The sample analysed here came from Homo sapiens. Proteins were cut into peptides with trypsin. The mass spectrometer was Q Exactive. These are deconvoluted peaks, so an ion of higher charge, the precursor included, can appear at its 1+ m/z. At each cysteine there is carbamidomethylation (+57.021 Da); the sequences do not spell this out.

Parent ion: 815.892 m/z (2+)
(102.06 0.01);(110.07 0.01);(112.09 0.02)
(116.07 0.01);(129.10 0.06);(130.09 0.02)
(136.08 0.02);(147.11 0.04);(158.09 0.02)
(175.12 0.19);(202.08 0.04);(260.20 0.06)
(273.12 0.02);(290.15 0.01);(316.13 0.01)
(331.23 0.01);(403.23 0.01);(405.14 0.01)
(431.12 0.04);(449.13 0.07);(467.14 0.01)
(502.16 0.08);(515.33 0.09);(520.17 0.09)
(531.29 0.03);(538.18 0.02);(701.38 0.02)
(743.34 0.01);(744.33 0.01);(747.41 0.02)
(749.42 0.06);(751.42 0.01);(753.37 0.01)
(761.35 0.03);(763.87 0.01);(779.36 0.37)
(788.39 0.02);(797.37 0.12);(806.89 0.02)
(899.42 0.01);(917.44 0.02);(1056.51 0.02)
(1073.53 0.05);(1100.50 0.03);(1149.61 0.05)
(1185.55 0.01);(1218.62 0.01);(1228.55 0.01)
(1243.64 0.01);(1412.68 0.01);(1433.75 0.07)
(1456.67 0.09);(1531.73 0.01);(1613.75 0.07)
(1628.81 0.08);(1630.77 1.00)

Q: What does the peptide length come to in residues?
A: Its length is 13 residues.

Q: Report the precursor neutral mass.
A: In daltons, 1629.769, from (m/z − 1.00728) × 2.

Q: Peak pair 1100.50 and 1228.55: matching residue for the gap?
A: For a gap of 128.05, the match is glutamine (Q), with residue mass 128.06.

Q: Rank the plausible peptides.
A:
1. SNNLEREQEQLDR (99%)

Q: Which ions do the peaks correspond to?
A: 102.06 imm E | 112.09 imm R-NH3 | 158.09 y1-NH3 | 175.12 y1 | 202.08 b2 | 273.12 y2-NH3 | 290.15 y2 | 316.13 b3 | 403.23 y3 | 531.29 y4 | 763.87 y12-NH3++ | 788.39 y6 | 806.89 prec-H2O++ | 899.42 y7-H2O | 917.44 y7 | 1056.51 y8-NH3 | 1073.53 y8 | 1100.50 b9 | 1185.55 y9-NH3 | 1228.55 b10 | 1412.68 y11-NH3 | 1456.67 b12 | 1630.77 prec